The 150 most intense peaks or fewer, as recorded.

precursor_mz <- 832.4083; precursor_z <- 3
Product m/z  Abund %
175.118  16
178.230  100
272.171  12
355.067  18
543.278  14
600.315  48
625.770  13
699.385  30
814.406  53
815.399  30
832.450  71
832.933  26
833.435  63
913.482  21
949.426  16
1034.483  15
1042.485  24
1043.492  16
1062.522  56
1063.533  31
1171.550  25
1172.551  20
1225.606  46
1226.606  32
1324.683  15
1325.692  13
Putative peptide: SVAVHPDADGLYVEEVDVGEAAPR - high
PTMs: none
Calculated monoisotopic mass: 2494.1976 Da
Backbone bonds with an ion: 11 of 23
Neutral mass: 2494.203 Da
Residues whose order the peaks leave open: S1-G10, E20-A22
Peak annotations:
b11 1062.522
y8 814.406
y6 600.315
b12 1225.606
b12 M+1 1226.606
b11 M+1 1063.533
y7 699.385
y11 1171.550
y9 913.482
y11 M+1 1172.551
y1 175.118
b10 949.426
y5 543.278
y2 272.171

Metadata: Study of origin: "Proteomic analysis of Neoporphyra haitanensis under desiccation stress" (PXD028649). The sample analysed here came from Pyropia haitanensis. The sample: material: thalli; treatment: hydrated (control). The digesting enzyme was trypsin. The peptide ions were fragmented by HCD; the mass spectrometer was Orbitrap Fusion Lumos.